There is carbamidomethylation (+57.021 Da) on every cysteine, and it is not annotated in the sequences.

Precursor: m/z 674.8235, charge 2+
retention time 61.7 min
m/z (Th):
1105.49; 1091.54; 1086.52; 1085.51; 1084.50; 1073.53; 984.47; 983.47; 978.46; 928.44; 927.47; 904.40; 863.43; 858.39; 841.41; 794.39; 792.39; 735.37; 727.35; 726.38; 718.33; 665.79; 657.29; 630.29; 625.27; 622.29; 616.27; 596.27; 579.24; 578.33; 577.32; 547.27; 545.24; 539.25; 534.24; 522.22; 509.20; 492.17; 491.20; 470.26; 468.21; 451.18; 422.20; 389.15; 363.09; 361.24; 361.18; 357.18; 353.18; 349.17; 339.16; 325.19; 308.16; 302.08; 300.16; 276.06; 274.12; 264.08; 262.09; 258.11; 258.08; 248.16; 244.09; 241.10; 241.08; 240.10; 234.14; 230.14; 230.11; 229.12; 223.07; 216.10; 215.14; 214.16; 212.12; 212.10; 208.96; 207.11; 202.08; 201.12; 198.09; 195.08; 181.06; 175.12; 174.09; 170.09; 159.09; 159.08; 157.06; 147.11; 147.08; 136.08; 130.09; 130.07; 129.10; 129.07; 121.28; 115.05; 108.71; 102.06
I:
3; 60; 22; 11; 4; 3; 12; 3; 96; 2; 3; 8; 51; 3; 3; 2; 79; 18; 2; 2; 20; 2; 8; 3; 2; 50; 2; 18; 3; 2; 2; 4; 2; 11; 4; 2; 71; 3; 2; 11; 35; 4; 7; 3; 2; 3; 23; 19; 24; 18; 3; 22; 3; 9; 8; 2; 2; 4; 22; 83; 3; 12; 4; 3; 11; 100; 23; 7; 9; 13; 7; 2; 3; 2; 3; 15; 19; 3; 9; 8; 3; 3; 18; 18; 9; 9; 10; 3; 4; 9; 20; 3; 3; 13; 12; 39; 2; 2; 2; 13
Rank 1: EQIDAGLICDSK
Probability: 99%
Formula: C55H93N15O22S | Monoisotopic mass: 1347.6340 Da | Precursor mass error: -1.2 ppm | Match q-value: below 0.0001 | Measured neutral mass: 1347.632 Da
Identified fragments:
ion	m/z
y1	147.11
y2	234.14
y3	349.17
y4	509.20
y5	622.29
y6	735.37
y7	792.39
y8	863.43
y9	978.46
y10	1091.54
b2	258.11
y1-H2O	129.10
y1-NH3	130.09
y4-H2O	491.20
y4-NH3	492.17
y10-H2O	1073.53
b2-H2O	240.10
b2-NH3	241.08
b3-H2O	353.18
b4-H2O	468.21
b5-H2O	539.25
b6-H2O	596.27
a1	102.06
a2	230.11
AG internal	129.07
ID-CO internal	201.12
ID internal	229.12
DAG internal	244.09
CD internal	276.06
IDA internal	300.16
QID internal	357.18

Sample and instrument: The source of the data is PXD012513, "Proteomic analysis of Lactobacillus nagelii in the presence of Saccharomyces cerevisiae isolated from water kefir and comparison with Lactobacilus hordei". Sample conditions: organism: Liquorilactobacillus hordei; strain: TMW 1.1822; material: whole culture cells; treatment: none (single culture); time: 10 hour; medium: water kefir medium. Enzymatic digestion was performed using trypsin. The fragmentation method was HCD, and the measurements were made on Q Exactive HF.